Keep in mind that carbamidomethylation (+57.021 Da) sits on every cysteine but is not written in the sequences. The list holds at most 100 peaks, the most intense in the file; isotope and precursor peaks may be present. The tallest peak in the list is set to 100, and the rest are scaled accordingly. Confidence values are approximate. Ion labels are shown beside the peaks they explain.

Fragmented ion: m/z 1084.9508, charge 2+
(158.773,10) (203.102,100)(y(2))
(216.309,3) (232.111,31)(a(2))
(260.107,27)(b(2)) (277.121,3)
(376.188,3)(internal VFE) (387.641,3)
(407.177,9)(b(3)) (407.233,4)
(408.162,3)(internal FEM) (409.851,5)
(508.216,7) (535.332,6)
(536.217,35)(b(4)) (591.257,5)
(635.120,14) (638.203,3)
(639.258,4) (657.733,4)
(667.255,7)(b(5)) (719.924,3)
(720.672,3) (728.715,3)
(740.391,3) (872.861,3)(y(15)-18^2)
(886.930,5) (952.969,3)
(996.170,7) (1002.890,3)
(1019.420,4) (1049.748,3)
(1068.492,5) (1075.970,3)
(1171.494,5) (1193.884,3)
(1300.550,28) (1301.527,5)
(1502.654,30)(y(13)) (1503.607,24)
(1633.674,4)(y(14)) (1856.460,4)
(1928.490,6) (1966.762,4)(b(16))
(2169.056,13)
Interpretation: CVFEMPNENDKLNDMEPS (leaning)
Measured neutral mass: 2167.887 Da

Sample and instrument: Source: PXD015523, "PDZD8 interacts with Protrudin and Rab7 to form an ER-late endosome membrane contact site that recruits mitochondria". The sample was obtained from Homo sapiens. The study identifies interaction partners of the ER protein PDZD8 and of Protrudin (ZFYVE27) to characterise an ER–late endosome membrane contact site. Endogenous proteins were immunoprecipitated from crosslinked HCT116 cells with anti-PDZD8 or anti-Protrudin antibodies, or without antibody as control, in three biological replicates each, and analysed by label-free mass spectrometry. Recorded for this sample: strain: HCT116; material: cells; treatment: DSP crosslinking; extract: immunoprecipitation, on-bead tryptic digest. The proteins had been digested by trypsin. MS/MS acquired on Q Exactive Plus. The software merged each recognised isotope cluster into one peak at charge 1.